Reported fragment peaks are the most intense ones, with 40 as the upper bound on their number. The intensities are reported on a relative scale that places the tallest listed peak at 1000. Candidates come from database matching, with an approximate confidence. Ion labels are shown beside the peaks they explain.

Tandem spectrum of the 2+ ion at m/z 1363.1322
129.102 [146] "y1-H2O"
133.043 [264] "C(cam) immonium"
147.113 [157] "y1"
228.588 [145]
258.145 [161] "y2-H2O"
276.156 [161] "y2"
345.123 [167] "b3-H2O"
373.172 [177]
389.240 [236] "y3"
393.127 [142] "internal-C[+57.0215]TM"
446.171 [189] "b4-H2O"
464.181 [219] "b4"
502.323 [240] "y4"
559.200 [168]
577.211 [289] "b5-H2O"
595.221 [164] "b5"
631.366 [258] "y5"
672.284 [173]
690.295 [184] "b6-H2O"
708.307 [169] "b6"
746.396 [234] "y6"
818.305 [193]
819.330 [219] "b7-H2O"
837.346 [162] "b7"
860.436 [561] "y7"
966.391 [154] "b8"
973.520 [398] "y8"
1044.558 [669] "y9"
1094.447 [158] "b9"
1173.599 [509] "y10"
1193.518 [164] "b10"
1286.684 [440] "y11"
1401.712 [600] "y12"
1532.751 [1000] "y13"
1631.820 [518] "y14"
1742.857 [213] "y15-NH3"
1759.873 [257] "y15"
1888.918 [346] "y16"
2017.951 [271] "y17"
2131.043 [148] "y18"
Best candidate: TTC[+57.0215]TMLEEQVMDLEALNDELLEK 99%
Molecular formula: C113H189N27O44S3; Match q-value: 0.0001; Protein match: Citron Rho-interacting kinase (CIT, O14578); Protein positions: 1017-1039; Order not fixed by the main ion series: T1-T4

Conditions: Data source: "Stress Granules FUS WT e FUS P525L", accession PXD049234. Sample origin: Homo sapiens. Cleavage enzyme: trypsin. Instrument used: Orbitrap Exploris 480. Fragmentation used: HCD.